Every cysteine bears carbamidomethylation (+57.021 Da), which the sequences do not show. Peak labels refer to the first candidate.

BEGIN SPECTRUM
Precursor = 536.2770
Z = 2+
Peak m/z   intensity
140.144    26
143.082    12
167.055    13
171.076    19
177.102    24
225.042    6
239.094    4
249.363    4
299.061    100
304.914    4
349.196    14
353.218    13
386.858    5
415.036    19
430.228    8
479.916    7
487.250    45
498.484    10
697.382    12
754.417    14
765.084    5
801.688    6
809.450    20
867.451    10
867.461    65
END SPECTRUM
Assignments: 430.23 y4, 487.25 y5, 697.38 y7, 349.20 y7²⁺, 754.42 y8, 867.46 b9
First choice: GYPGIPGPKGE
Reliability: strong
Modified residues: none
Molecular formula: C49H74N12O15
Theoretical neutral mass: 1070.5397 Da
Precursor mass error: -0.2 ppm
Bonds covered: 5 of 10
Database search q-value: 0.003
Termini: one end was not made by the enzyme
Residues the ladder does not order: G1-P3, I5-P6, P8-K9, G10-E11

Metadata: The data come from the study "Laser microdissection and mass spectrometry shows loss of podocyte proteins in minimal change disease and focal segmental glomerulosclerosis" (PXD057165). Organism(s): Homo sapiens. Recorded for this sample: material: kidney glomeruli (laser-microdissected, FFPE biopsy); clinical group: minimal change disease. The peptides come from proteins digested with trypsin. Run on Q Exactive.